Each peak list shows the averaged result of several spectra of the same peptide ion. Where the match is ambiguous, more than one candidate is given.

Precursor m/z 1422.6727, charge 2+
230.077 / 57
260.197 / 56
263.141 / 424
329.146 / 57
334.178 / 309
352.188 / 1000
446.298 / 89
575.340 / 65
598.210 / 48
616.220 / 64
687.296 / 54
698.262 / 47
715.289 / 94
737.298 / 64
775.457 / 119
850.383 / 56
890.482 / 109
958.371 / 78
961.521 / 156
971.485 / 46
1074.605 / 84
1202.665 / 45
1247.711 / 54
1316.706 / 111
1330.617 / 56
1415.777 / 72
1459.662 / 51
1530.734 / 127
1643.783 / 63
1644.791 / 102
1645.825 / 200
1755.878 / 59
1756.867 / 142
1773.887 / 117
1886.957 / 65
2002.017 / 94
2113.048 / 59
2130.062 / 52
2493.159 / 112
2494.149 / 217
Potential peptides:
#1 NDVDDGVQDIQN[+0.9840]DVNQLADSLESVLK	0.98
Mods: deamidation on N12
Monoisotopic mass: 2843.3309 Da
Taxon: Escherichia coli
Residues the ladder does not order: N1-D2, D4-G6, Q8-D9, N12-D13, S20-L21, S23-V24, L25-K26
What each peak is: 260.197 = y2; 446.298 = y4; 575.340 = y5; 775.457 = y7; 890.482 = y8; 961.521 = y9; 1074.605 = y10; 1202.665 = y11; 1316.706 = y12; 1415.777 = y13; 1645.825 = y15; 1773.887 = y16; 1886.957 = y17; 2130.062 = y19; 230.077 = b2; 329.146 = b3; 616.220 = b6; 715.289 = b7; 958.371 = b9; 1755.878 = y16-H2O; 1756.867 = y16-NH3; 2113.048 = y19-NH3; 598.210 = b6-H2O; 698.262 = b7-NH3; 687.296 = a7

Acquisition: Sampled organism(s): Escherichia coli. Acquired with HCD fragmentation.